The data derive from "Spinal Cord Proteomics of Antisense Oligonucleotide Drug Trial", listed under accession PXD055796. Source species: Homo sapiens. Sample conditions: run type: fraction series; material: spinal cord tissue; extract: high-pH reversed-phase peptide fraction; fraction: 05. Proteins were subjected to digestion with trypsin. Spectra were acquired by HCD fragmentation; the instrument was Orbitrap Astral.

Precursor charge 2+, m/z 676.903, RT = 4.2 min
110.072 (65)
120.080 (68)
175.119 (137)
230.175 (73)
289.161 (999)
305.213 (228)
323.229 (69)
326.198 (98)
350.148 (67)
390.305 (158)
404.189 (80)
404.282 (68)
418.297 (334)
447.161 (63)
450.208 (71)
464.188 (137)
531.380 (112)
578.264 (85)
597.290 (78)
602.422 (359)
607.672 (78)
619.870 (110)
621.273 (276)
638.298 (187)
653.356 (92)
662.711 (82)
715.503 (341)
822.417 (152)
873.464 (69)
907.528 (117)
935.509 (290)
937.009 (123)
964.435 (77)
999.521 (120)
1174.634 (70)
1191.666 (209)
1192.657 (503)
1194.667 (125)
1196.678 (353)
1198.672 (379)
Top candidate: (+304.21)-IIALPHDNR [99%]
Molecular formula: C54[13C]7H102N16[15N]2O16
Matched intensity: 55%
Bonds covered: 7 of 8
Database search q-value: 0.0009
Protein: WD repeat-containing protein 37 (WDR37, Q9Y2I8)
Organism: Homo sapiens
Identified fragments: y1 +R at 175.119, y2 +N at 289.161, y3 +D at 404.189, y5 +PH at 638.298, y7 +AL at 822.417, y8 +I at 935.509, b1 +(+304.21)-I at 418.297, b2 +I at 531.380, b3 +A at 602.422, b4 +L at 715.503, y5-NH3 at 621.273, a1 at 390.305, internal-PHD at 350.148, internal-PHDN at 464.188, Imm-H at 110.072, intact tag at 305.213